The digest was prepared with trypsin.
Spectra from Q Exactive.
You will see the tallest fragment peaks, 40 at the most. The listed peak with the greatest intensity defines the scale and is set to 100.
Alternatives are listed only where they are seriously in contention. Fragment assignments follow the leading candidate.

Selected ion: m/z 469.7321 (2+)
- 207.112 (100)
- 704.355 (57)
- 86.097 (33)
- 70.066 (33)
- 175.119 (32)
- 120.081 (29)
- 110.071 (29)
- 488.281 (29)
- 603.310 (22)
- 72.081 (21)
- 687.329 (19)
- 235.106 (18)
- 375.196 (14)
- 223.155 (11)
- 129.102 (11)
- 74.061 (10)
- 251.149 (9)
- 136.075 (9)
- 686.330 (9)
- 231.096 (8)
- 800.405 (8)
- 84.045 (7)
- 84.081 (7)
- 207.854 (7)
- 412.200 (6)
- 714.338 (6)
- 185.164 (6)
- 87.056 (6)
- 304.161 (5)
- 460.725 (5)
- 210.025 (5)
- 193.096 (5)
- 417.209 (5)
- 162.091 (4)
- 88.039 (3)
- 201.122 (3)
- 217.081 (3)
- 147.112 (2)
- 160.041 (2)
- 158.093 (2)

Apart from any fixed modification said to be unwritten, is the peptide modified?
None.

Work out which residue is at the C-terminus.
That is arginine (R).

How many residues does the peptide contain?
Length: 8 residues.

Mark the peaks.
74.061: imm. T; 84.045: imm. E-H2O; 86.097: imm. L/I; 88.039: imm. D; 120.081: imm. F; 158.093: y1-NH3; 175.119: y1; 207.112: a2; 217.081: internal TD; 235.106: b2; 304.161: y2; 375.196: y3; 417.209: y7-H2O^2; 460.725: prec-H2O^2; 488.281: y4; 603.310: y5; 687.329: y6-NH3; 704.355: y6

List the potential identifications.
SFTDLAER
Match confidence: almost certain, 99%

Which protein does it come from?
Lrp/AsnC family transcriptional regulator (RAM_24800, A0A9R0UA72), residues 24 to 31.

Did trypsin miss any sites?
Zero missed sites.